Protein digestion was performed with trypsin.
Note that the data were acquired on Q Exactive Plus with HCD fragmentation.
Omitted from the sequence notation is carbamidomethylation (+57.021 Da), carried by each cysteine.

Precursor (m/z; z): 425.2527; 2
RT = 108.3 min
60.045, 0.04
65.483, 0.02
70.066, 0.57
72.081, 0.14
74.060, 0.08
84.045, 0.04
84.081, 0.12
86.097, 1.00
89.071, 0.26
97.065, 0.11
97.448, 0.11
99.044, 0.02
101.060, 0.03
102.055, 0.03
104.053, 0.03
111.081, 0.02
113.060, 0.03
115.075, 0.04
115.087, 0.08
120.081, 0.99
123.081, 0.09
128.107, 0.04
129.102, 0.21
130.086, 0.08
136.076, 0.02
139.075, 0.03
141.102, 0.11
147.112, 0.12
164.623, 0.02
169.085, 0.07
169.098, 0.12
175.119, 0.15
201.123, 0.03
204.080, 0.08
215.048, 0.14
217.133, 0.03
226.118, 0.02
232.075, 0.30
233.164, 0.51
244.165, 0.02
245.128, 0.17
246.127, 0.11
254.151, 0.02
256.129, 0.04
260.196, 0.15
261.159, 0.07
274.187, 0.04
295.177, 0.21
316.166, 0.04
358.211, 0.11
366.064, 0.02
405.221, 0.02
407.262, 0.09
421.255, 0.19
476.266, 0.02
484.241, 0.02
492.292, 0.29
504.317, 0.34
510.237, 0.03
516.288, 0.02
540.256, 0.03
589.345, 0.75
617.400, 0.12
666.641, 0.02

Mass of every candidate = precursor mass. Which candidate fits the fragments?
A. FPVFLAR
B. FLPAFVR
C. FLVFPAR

Selected: B, FLPAFVR. In terms of matched b and y ions, the counts are 2 for A, 8 for B and 4 for C.

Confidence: 0.95
Ion assignments:
  175.12 y1
  274.19 y2
  421.26 y3
  492.29 y4
  589.35 y5
  295.18 y5^2
  261.16 b2
  358.21 b3
  233.16 a2
  141.10 int(PA-CO)
  169.10 int(PA)
  316.17 int(PAF)
  70.07 immonium P
  72.08 immonium V
  86.10 immonium L/I
  120.08 immonium F